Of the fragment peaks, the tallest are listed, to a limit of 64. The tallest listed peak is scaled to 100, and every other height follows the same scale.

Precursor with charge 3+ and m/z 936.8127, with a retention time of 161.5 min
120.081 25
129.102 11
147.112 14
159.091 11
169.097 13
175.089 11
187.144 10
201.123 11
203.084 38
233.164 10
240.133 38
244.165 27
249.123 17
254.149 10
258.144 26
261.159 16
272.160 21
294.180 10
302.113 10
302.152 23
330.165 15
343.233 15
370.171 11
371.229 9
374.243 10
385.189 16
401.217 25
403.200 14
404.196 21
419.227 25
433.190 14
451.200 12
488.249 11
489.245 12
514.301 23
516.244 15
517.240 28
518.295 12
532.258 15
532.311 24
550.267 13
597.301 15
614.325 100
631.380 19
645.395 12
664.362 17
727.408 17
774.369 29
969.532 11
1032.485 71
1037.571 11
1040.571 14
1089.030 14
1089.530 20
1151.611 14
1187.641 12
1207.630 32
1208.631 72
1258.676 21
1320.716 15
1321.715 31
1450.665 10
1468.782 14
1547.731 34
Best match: VSALFLLPASNFPPPHLEDNMLC[+57.0215]PK with an M+1 precursor (fairly confident, 90%)
Calculated mass: 2806.4186 Da; Explained intensity: 40%; Protein: Developmental pluripotency-associated protein 4 (DPPA4, Q7L190); Taxon: Homo sapiens; Precursor neutral mass: 2807.416 Da (M+1 peak); Residues the ladder does not order: V1-A3, P8-F12, P14-L22
Assigned peaks:
imm(F): 120.081
y1-18: 129.102
y1: 147.112
b2-18: 169.097
b3-18: 240.133
y2: 244.165
internal SAL-18: 254.149
b3: 258.144
internal SAL: 272.160
a4: 343.233
internal PASN: 370.171
b4: 371.229
internal LFL: 374.243
y3: 404.196
internal SALF: 419.227
internal PASNF: 517.240
b5: 518.295
b6: 631.380
y13(2+): 774.369
y18(2+): 1032.485
y19(2+): 1089.030
y19(2+)+i: 1089.530
y12: 1450.665
y13: 1547.731

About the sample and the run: Species of origin: Homo sapiens. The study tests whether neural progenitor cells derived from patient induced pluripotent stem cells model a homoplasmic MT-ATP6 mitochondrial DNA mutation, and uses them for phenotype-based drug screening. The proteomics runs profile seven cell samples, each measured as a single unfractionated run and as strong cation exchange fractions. The peptides come from proteins digested with trypsin. Ion dissociation was performed by HCD.